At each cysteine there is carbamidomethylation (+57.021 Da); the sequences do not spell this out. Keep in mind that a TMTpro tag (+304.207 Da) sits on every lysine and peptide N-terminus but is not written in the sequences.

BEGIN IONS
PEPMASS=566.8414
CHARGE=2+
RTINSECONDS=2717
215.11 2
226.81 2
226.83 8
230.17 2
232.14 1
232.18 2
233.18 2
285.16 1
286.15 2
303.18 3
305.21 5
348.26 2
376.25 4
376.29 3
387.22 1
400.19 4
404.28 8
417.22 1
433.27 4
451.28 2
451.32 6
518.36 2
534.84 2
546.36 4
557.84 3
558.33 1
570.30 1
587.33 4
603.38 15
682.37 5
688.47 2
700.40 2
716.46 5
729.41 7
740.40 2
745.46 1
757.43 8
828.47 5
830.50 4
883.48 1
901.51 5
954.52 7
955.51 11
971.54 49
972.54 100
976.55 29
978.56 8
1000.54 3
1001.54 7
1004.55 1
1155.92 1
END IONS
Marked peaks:
ion	m/z
y2 +GR	232.14
y3 +A	303.18
y4 +N	417.22
y6 +GI	587.33
y7 +I	700.40
y8 +G	757.43
b1 +A	376.25
b2 +G	433.27
b3 +I	546.36
b4 +G	603.38
b5 +I	716.46
b6 +N	830.50
y2-NH3	215.11
y3-NH3	286.15
y4-NH3	400.19
y6-NH3	570.30
y8-NH3	740.40
a1	348.26
a3	518.36
a5	688.47
prec-H2O++	557.84
prec-NH3++	558.33
int. GIN	285.16
cleaved tag	305.21
Peptide: AGIGINAGR
Match confidence: secure
Modified residues: only the fixed ones
Formula: C42[13C]7H86N14[15N]2O14
Precursor mass error: -0.2 ppm
Cleavages seen: 7 of 8
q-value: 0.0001
Order not shown by the fragments: G8-R9

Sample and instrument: Protease for the digest: trypsin. MS used: Orbitrap Fusion Lumos.